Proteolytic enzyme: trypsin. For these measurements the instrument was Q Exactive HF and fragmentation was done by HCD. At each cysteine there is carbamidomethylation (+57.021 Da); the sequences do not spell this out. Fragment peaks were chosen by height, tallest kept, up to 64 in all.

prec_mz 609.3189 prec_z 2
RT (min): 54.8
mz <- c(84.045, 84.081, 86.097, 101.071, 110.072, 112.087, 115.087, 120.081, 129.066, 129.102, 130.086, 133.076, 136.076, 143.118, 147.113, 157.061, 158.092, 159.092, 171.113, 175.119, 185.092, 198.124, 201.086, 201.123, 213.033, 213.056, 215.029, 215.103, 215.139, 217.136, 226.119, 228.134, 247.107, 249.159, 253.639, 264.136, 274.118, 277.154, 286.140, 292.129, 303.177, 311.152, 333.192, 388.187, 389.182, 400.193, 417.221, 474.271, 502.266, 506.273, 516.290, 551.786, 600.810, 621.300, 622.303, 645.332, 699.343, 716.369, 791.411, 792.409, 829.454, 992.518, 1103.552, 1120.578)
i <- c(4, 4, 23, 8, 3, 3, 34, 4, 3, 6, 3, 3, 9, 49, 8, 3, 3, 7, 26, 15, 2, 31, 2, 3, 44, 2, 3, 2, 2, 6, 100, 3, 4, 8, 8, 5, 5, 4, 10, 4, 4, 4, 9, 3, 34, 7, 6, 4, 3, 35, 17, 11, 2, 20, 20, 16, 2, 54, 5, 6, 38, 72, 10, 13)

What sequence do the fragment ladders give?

The neutral mass of the precursor (m/z 609.3189, 2+) is 1216.623 Da.

Beginning at water plus a proton (19.018), read the y ions from the C-terminus:
y1 175.119: +156.101 = R
y2 303.177: +128.058 = Q
y3 417.221: +114.044 = N
y4 516.290: +99.069 = V
y5 645.332: +129.042 = E
y6 716.369: +71.037 = A
y7 829.454: +113.085 = L/I
y8 992.518: +163.064 = Y
y9 1120.578: +128.060 = Q
The whole peptide (MH+) lies 97.05 above the last y ion, matching P

Reading from the N-terminal end, the b series starts at a proton (1.007):
b2 226.119: +225.112 = maybe P + Q; order not shown
b3 389.182: +163.063 = Y
b4 502.266: +113.084 = L/I

Peptide matched to the spectrum: PQYIAEVNQR, computed mass 1216.620 Da. The ladders do not distinguish L from I.

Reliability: 99%
Peaks accounted for:
y1: 175.119
y2: 303.177
y3: 417.221
y4: 516.290
y5: 645.332
y6: 716.369
y7: 829.454
y8: 992.518
y9: 1120.578
b2: 226.119
b3: 389.182
b4: 502.266
y1-NH3: 158.092
y3-NH3: 400.193
y6-NH3: 699.343
y9-NH3: 1103.552
y9-H2O^2+: 551.786
a2: 198.124
a4: 474.271
precursor-NH3^2+: 600.810
AE internal: 201.086
YI-CO internal: 249.159
QY-CO internal: 264.136
YI internal: 277.154
QY internal: 292.129
imm E-H2O: 84.045
imm L/I: 86.097
imm Q: 101.071
imm R-NH3: 112.087
imm Y: 136.076